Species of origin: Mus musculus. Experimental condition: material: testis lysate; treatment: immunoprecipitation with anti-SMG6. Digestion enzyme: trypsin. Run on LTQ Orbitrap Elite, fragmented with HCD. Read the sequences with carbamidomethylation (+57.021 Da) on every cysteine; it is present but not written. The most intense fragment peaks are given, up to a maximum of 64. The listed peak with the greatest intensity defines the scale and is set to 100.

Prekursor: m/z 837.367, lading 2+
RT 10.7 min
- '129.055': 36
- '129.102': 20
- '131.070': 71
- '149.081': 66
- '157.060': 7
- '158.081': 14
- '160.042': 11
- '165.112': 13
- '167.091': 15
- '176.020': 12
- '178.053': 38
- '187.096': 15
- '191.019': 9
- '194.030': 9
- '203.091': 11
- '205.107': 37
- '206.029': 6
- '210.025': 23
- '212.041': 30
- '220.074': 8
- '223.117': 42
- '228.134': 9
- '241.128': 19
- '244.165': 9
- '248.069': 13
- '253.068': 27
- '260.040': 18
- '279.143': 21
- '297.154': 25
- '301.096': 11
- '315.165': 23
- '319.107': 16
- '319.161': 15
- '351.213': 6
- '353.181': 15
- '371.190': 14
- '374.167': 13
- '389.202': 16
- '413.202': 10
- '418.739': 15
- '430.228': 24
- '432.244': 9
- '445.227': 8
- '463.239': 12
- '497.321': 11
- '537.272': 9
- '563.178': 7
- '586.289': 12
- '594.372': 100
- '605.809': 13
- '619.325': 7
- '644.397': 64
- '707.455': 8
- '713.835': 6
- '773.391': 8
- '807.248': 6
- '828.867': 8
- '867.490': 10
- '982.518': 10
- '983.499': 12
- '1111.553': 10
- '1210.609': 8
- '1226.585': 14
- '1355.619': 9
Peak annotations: 244.165 (y2 +PK) | 497.321 (y4 +PR) | 594.372 (y5 +P) | 707.455 (y6 +L) | 867.490 (y7 +C) | 982.518 (y8 +D) | 1111.553 (y9 +E) | 1226.585 (y10 +D) | 1355.619 (y11 +E) | 713.835 (y12++ +A) | 248.069 (b2 +CS) | 319.107 (b3 +A) | 563.178 (b5 +ED) | 807.248 (b7 +ED) | 129.102 (y1-H2O) | 301.096 (b3-H2O) | 220.074 (a2) | 828.867 (precursor-NH3++) | 351.213 (internal PPR)
Ranked matches:
1. CSAEDEDCLPPRPK (high, 99%)
Modifications: only the fixed ones
Monoisotopic mass: 1672.7185 Da
Bonds covered: 10 of 13
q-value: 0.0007
Residues whose order the peaks leave open: C1-S2, P11-R12, P13-K14